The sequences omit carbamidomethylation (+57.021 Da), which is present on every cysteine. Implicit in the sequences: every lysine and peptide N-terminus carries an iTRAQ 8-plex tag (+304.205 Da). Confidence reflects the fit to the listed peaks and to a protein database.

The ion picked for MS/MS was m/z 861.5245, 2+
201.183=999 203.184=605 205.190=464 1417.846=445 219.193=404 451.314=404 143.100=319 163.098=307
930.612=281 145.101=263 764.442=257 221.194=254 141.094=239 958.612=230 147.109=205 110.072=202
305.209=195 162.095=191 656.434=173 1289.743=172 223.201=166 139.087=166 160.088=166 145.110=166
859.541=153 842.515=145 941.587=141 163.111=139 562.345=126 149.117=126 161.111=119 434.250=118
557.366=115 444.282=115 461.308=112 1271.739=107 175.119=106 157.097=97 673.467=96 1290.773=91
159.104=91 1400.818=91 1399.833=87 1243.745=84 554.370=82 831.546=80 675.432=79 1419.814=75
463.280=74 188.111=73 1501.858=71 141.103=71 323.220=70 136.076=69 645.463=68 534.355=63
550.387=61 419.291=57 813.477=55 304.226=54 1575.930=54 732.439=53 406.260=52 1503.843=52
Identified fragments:
mz,ion
451.314,y1
764.442,y4
461.308,b1
673.467,b3
859.541,b4
958.612,b5
1271.739,b8
562.345,y2-H2O
1243.745,y8-H2O
557.366,b2-NH3
656.434,b3-NH3
842.515,b4-NH3
941.587,b5-NH3
645.463,a3
831.546,a4
930.612,a5
305.209,tag ion
ID: RLVWVPSEK - 98%
Mods: only the fixed ones; Formula: C66[13C]14H132N20[15N]2O19; Intensity explained: 26%; Bonds covered: 5 of 8; Source protein: Myosin-11 (MYH11, P35749); Protein's organism: Homo sapiens; Precursor neutral mass: 1721.034 Da

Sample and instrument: Source organism: Homo sapiens. Experimental condition: material: uterosacral ligament connective tissue. The sample was digested using trypsin. The mass spectrometer used for acquisition was Q Exactive.